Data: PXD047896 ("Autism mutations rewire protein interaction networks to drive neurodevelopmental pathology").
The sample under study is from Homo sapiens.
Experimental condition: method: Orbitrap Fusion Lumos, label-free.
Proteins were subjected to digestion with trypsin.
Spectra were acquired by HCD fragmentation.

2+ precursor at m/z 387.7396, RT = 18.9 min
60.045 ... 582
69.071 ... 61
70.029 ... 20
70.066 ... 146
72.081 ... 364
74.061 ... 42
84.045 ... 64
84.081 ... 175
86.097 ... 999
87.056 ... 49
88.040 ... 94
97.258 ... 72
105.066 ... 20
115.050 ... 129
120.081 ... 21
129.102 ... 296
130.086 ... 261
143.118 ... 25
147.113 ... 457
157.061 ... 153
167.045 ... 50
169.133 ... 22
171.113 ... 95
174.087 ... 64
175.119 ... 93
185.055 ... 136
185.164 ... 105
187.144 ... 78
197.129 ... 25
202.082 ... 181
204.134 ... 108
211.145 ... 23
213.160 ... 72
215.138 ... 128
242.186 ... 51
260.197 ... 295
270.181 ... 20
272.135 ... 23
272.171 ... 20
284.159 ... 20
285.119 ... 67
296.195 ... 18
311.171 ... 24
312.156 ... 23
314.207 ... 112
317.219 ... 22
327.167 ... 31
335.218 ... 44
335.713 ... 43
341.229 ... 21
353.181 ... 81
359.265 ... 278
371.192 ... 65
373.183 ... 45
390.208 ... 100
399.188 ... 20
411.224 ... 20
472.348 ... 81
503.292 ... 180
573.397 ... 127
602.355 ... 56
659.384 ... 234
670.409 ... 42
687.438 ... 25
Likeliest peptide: SNLTVLK (0.85); SNTLVLK (0.10)
Molecular formula: C34H63N9O11
Monoisotopic mass: 773.4647 Da
Mass error: -0.1 ppm
Intensity explained: 69%
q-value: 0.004
Neutral mass: 773.465 Da
What each peak is, taking the likeliest candidate:
mz,ion
147.113,y1
260.197,y2
359.265,y3
573.397,y5
687.438,y6
202.082,b2
129.102,y1-H2O
130.086,y1-NH3
242.186,y2-H2O
670.409,y6-NH3
335.218,y6-H2O^2+
335.713,y6-NH3^2+
185.055,b2-NH3
399.188,b4-NH3
60.045,a1
174.087,a2
185.164,VL-CO internal
187.144,LT-CO internal
197.129,LT-H2O internal
213.160,VL internal
215.138,LT internal
296.195,LTV-H2O internal
314.207,LTV internal
72.081,Imm-V
74.061,Imm-T
84.081,Imm-K-NH3
86.097,Imm-L/I
87.056,Imm-N